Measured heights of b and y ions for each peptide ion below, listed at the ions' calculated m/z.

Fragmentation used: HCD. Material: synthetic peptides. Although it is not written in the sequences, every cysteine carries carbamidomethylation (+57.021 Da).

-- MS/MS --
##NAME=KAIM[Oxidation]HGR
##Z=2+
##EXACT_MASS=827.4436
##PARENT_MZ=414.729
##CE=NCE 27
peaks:
175.119 (0.45) = y1,
200.139 (0.81) = b2,
232.140 (0.06) = y2,
315.163 (0.26) = y5^2,
350.682 (0.25) = y6^2,
369.199 (0.35) = y3,
516.235 (0.33) = y4,
629.319 (0.61) = y5,
700.356 (1.00) = y6

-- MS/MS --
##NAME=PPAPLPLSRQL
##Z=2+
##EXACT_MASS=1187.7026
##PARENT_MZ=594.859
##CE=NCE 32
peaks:
132.102 (0.01) = y1,
195.113 (0.24) = b2,
260.160 (0.01) = y2,
266.150 (0.54) = b3,
357.219 (0.30) = y6^2,
363.203 (0.06) = b4,
413.761 (0.04) = y7^2,
416.262 (0.01) = y3,
462.287 (0.28) = y8^2,
465.282 (0.08) = b9^2,
476.287 (0.13) = b5,
497.806 (0.09) = y9^2,
503.294 (0.05) = y4,
529.311 (0.03) = b10^2,
546.332 (0.29) = y10^2,
573.340 (0.01) = b6,
616.378 (0.05) = y5,
686.424 (0.03) = b7,
713.430 (1.00) = y6,
773.456 (0.01) = b8,
826.515 (0.10) = y7,
923.567 (0.85) = y8,
929.557 (0.01) = b9,
994.604 (0.32) = y9,
1091.657 (0.32) = y10

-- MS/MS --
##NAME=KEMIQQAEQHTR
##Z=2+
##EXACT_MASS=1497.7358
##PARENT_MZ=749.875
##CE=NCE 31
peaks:
175.119 (0.11) = y1,
258.145 (0.09) = b2,
276.167 (0.11) = y2,
389.185 (0.14) = b3,
413.226 (0.14) = y3,
499.244 (0.03) = y8^2,
502.269 (0.15) = b4,
541.284 (0.19) = y4,
555.786 (0.03) = y9^2,
612.296 (0.05) = b10^2,
621.306 (0.19) = y10^2,
630.328 (0.07) = b5,
662.819 (0.01) = b11^2,
670.327 (0.19) = y5,
685.828 (0.13) = y11^2,
741.364 (1.00) = y6,
758.387 (0.05) = b6,
829.424 (0.04) = b7,
869.422 (0.46) = y7,
958.466 (0.05) = b8,
997.481 (0.74) = y8,
1086.525 (0.04) = b9,
1110.565 (0.31) = y9,
1223.584 (0.05) = b10,
1241.606 (0.31) = y10,
1324.631 (0.03) = b11,
1370.648 (0.17) = y11

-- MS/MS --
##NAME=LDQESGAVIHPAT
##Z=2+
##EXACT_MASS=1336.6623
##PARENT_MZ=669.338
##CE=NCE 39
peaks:
120.066 (0.04) = y1,
191.103 (0.06) = y2,
229.118 (0.45) = b2,
288.155 (1.00) = y3,
357.177 (0.31) = b3,
425.214 (0.53) = y4,
486.219 (0.06) = b4,
538.298 (0.16) = y5,
637.367 (0.13) = y6,
708.404 (0.07) = y7,
765.425 (0.12) = y8,
800.378 (0.03) = b8,
852.457 (0.24) = y9,
981.500 (0.10) = y10,
1224.585 (0.03) = y12

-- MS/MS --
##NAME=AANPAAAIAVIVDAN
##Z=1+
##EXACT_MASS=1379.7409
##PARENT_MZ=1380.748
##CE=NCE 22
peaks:
425.214 (0.02) = b5,
496.251 (0.04) = b6,
567.289 (0.09) = b7,
680.373 (0.36) = b8,
701.383 (0.06) = y7,
751.410 (0.41) = b9,
814.467 (0.04) = y8,
850.478 (1.00) = b10,
885.504 (0.04) = y9,
963.562 (0.89) = b11,
1062.631 (0.49) = b12,
1124.631 (0.06) = y12,
1177.658 (0.22) = b13,
1238.674 (0.01) = y13,
1248.695 (0.36) = b14

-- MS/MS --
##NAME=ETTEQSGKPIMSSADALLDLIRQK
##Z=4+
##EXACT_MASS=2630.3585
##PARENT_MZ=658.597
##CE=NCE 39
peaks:
147.113 (0.26) = y1,
231.098 (0.37) = b2,
275.171 (0.05) = y2,
329.224 (0.07) = y5^2,
386.737 (0.05) = y6^2,
431.272 (0.30) = y3,
443.279 (0.15) = y7^2,
535.340 (0.07) = y9^2,
544.357 (0.33) = y4,
590.998 (0.04) = y16^3,
592.854 (0.06) = y10^2,
657.441 (0.63) = y5,
671.888 (0.07) = y12^2,
715.404 (0.25) = y13^2,
772.468 (1.00) = y6,
780.924 (0.18) = y14^2,
837.466 (0.08) = y15^2,
885.552 (0.77) = y7,
885.993 (0.20) = y16^2,
998.636 (0.28) = y8,
1069.673 (0.21) = y9,
1184.700 (0.16) = y10,
1255.737 (0.07) = y11,
1342.769 (0.08) = y12,
1429.801 (0.11) = y13

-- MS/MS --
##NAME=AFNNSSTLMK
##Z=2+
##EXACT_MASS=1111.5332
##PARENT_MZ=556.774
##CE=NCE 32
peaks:
147.113 (0.18) = y1,
219.113 (0.31) = b2,
278.153 (0.19) = y2,
333.156 (0.04) = b3,
391.237 (0.10) = y3,
447.199 (0.02) = b4,
447.721 (0.02) = y8^2,
492.285 (0.09) = y4,
521.255 (0.04) = y9^2,
534.231 (0.02) = b5,
579.317 (0.18) = y5,
666.349 (0.33) = y6,
780.392 (0.36) = y7,
894.435 (1.00) = y8,
1041.503 (0.03) = y9

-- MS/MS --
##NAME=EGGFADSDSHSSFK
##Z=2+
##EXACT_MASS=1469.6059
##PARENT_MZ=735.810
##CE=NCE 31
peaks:
147.113 (0.24) = y1,
187.071 (0.12) = b2,
244.093 (0.41) = b3,
294.181 (0.16) = y2,
381.213 (0.20) = y3,
391.161 (0.18) = b4,
447.701 (0.10) = y8^2,
462.198 (0.06) = b5,
468.245 (0.37) = y4,
505.215 (0.14) = y9^2,
540.733 (0.26) = y10^2,
577.225 (0.05) = b6,
605.304 (0.15) = y5,
614.267 (0.21) = y11^2,
642.778 (0.25) = y12^2,
671.289 (0.22) = y13^2,
692.336 (0.37) = y6,
807.363 (0.24) = y7,
894.395 (0.65) = y8,
1009.422 (1.00) = y9,
1080.459 (0.94) = y10,
1090.407 (0.04) = b11,
1177.439 (0.03) = b12,
1227.528 (0.07) = y11,
1284.549 (0.05) = y12,
1324.508 (0.03) = b13

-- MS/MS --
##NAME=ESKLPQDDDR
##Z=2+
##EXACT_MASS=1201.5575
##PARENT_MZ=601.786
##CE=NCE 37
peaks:
175.119 (0.27) = y1,
290.146 (0.29) = y2,
345.177 (0.02) = b3,
373.159 (0.03) = y6^2,
405.173 (0.14) = y3,
458.261 (0.12) = b4,
520.200 (0.09) = y4,
648.258 (0.03) = y5,
745.311 (1.00) = y6,
858.395 (0.15) = y7

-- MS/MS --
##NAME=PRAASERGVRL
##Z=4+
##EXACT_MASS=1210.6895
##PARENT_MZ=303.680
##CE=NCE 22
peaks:
127.584 (0.05) = b2^2,
132.102 (0.01) = y1,
163.103 (0.07) = b3^2,
198.621 (0.08) = b4^2,
242.137 (0.02) = b5^2,
254.161 (0.23) = b2,
256.809 (0.02) = b7^3,
272.828 (0.02) = y7^3,
288.203 (0.02) = y2,
300.701 (0.07) = y5^2,
320.186 (0.01) = y9^3,
325.198 (0.08) = b3,
360.872 (0.01) = b10^3,
365.222 (0.15) = y6^2,
372.220 (0.77) = y10^3,
396.235 (0.05) = b4,
408.738 (1.00) = y7^2,
444.257 (0.24) = y8^2,
462.754 (0.01) = b9^2,
479.775 (0.43) = y9^2,
483.267 (0.02) = b5

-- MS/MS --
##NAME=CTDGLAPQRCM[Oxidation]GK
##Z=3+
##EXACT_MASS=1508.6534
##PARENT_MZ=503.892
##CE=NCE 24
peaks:
262.086 (0.17) = b2,
446.710 (0.20) = y7^2,
482.229 (0.30) = y8^2,
538.771 (0.07) = y9^2,
547.218 (0.06) = b5,
567.281 (0.41) = y10^2,
624.795 (1.00) = y11^2,
675.319 (0.31) = y12^2